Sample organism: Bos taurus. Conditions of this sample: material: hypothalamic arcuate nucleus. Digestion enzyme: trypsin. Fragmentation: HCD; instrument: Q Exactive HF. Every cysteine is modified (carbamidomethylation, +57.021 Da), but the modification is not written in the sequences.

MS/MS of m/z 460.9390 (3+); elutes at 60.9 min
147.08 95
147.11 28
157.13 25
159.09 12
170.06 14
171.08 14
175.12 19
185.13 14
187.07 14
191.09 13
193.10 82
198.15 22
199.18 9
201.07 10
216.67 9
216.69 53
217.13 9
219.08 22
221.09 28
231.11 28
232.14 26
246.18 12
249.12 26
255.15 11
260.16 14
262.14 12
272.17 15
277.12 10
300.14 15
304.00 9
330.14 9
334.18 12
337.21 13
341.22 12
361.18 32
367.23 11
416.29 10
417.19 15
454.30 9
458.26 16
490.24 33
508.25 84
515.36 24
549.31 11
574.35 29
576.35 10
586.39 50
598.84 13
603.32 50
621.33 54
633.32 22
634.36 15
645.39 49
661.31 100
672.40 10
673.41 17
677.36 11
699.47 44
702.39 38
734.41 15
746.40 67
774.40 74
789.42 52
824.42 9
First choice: LAVGPHVLQYGVK (probable, 90%)
Mods: none | Molecular formula: C65H105N17O16 | Share of listed intensity explained: 8% | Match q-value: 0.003 | Protein: Chitobiosyldiphosphodolichol beta-mannosyltransferase (ALG1, F1N2J7) | Location: 94-106 | Taxon: Bos taurus | Observed mass: 1379.795 Da | Residues the ladder does not order: P5-G11
Peak labels:
ion	m/z
y1+	147.11
a2+	157.13
b2+	185.13
y2+	246.18
b4+	341.22
y10++	549.31
y11++	598.84
y12++	634.36
Further peaks fit a co-eluting peptide: EGLLFEGR (2+, m/z 460.75): y1+ 175.12, b2+ 187.07, y2+ 232.14, y3+ 361.18, y4+ 508.25, y5+ 621.33, y6+ 734.41